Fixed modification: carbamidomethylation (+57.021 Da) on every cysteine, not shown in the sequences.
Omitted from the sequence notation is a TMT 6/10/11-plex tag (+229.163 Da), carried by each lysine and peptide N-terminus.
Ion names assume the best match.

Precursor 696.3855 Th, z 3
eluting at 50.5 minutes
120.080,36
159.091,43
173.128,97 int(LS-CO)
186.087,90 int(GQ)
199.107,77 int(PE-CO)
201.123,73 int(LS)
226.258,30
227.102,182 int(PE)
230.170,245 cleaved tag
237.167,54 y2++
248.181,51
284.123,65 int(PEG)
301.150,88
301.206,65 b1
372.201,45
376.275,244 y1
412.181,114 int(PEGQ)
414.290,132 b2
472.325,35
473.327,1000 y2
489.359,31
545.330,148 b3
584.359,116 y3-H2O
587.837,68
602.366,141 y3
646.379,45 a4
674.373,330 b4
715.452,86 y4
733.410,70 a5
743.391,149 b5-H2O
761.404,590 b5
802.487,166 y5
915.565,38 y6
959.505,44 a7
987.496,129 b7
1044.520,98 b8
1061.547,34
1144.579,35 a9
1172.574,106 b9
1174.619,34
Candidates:
* ALMESPEGQLSLEPK 99%
Chemical formula: C86[13C]8H157N19[15N]2O29S
Calculated monoisotopic mass: 2086.1386 Da
Matched intensity: 91%
Bonds covered: 13 of 14
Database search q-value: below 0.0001
Taxon: Homo sapiens
Measured neutral mass: 2086.135 Da
Residues the ladder does not order: P6-E7

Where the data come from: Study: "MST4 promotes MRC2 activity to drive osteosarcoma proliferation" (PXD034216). This one is from Homo sapiens. Sample conditions: strain: SaOS-2; material: osteosarcoma cells; tmt mix: MST4 overexpression and empty vector control, three replicates each. Enzyme: trypsin. Run on Orbitrap Fusion, fragmented with HCD.